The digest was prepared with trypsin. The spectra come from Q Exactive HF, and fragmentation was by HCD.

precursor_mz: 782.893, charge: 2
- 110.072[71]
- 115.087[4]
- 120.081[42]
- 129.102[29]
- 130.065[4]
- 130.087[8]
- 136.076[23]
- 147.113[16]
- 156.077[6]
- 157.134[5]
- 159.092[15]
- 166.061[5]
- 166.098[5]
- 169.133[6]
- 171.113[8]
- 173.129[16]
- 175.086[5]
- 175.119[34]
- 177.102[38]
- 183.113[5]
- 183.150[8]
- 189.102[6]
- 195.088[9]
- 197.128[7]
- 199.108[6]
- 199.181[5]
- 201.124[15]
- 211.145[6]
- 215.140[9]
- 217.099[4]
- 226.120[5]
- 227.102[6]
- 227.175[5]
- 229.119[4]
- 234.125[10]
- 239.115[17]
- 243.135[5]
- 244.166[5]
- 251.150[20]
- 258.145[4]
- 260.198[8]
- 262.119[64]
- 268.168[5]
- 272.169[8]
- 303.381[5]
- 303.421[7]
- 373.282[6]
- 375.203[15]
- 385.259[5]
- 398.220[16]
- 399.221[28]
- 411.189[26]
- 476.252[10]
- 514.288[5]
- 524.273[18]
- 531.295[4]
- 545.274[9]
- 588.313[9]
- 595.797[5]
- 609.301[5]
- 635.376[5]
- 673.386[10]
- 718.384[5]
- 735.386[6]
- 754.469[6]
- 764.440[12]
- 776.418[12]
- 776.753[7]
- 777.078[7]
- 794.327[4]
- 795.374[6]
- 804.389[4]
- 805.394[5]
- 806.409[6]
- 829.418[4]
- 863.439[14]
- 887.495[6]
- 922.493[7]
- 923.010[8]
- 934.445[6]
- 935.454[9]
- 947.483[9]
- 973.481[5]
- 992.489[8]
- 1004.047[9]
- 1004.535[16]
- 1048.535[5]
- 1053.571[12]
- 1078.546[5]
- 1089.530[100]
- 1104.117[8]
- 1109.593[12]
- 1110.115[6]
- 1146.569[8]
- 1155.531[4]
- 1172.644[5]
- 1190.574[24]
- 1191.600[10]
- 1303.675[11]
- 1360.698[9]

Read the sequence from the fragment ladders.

For the precursor at m/z 782.893 in charge state 2+, the neutral mass is 1563.771 Da.

The y series is read from the C-terminus and starts from water plus a proton (19.018):
y1 175.119: +156.101 = R
y? 531.295: +356.176 = a gap, not read here
y? 588.313: +57.018 = G
y? 735.386: +147.073 = F
y? 863.439: +128.053 = Q
y? 992.489: +129.050 = E
y? 1089.530: +97.041 = P
y? 1190.574: +101.044 = T
y? 1303.675: +113.101 = L/I
y? 1360.698: +57.023 = G
Subtract the last y ion from the whole peptide (MH+): 204.08 = a gap, perhaps F + G

Here is the b series, read from the N-terminus and starting from a proton (1.007):
b2 262.119: +261.112 = a gap, perhaps F + N
b3 375.203: +113.084 = L/I
b4 476.252: +101.049 = T

The steps fix [204.08]GLTPEQFG[356.176]R, where a mass stands for residues that they leave open. L stands for leucine or isoleucine, which have the same mass.

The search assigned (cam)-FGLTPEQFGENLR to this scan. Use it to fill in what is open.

The gap of 204.08 is (cam)-F, calculated 204.090.
The gap of 356.176 is ENL, calculated 356.170.
The peptide's calculated mass is 1563.768 Da.

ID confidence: 85%
Interpreted peaks: y1 +R (175.12); y4 +ENL (531.30); y5 +G (588.31); y6 +F (735.39); y7 +Q (863.44); y8 +E (992.49); y9 +P (1089.53); y9 2+ (545.27); y10 +T (1190.57); y10 2+ (595.80); y11 +L (1303.68); y12 +G (1360.70); b2 +(cam)-FG (262.12); b3 +L (375.20); b4 +T (476.25); a1 (177.10); a2 (234.13); immonium F (120.08)